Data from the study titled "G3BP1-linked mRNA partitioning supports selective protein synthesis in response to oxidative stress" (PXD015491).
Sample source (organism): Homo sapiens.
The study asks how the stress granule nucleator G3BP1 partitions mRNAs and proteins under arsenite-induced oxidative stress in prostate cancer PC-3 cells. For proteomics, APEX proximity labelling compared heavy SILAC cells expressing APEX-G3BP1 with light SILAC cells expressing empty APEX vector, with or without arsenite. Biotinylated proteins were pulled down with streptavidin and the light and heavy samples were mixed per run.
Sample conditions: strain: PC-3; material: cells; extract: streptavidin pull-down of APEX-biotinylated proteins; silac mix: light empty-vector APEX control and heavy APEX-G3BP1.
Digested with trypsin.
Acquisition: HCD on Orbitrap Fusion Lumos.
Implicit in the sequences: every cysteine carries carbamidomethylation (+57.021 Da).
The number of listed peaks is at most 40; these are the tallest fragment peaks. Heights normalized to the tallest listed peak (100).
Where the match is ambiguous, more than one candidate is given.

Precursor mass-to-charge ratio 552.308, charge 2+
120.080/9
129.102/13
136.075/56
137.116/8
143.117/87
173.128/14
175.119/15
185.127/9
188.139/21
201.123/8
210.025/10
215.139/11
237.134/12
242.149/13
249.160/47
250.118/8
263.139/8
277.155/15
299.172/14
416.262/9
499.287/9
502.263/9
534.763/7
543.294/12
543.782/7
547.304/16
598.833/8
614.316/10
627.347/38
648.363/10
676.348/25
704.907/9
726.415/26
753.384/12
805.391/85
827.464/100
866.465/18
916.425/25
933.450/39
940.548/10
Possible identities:
  YLTVQNTVR(+10) (confidence 0.99)
Chemical formula: C42[13C]6H80N10[15N]4O15
Intensity explained: 36%
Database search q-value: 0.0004
Protein: Acyl-coenzyme A thioesterase 9, mitochondrial (ACOT9, Q9Y305)
Taxon: Homo sapiens
Measured neutral mass: 1102.601 Da
Order not shown by the fragments: N6-V8
Matched peaks:
- 185.127: y1
- 499.287: y4
- 627.347: y5
- 726.415: y6
- 827.464: y7
- 940.548: y8
- 277.155: b2
- 249.160: a2
- 136.075: immonium Y